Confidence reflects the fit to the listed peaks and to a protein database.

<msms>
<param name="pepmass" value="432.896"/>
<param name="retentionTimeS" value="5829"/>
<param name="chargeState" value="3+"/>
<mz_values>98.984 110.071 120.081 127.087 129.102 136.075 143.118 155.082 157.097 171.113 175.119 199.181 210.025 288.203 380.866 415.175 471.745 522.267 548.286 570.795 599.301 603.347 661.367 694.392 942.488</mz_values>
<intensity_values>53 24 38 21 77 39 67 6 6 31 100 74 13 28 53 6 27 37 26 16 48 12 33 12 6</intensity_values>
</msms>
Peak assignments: 175.119 (y1); 288.203 (y2); 548.286 (y4); 661.367 (y5); 942.488 (y8); 471.745 (y8(2+)); 522.267 (y9(2+)); 570.795 (y10(2+)); 380.866 (y10(3+)); 599.301 (y11(2+)); 157.097 (b2); 129.102 (a2); 127.087 (internal GP-CO); 155.082 (internal GP); 110.071 (imm. H)
Putative IDs:
1. VGPTSGHLMELR (0.99)
Mods: none
Chemical formula: C55H93N17O17S
Intensity explained: 59%
Cleavages seen: 8 of 11
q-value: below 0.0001
Observed mass: 1295.666 Da

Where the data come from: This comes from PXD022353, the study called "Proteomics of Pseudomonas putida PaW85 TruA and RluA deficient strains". Organism(s): Pseudomonas putida KT2440. Digestion was done with trypsin. Acquisition was done on LTQ Orbitrap XL.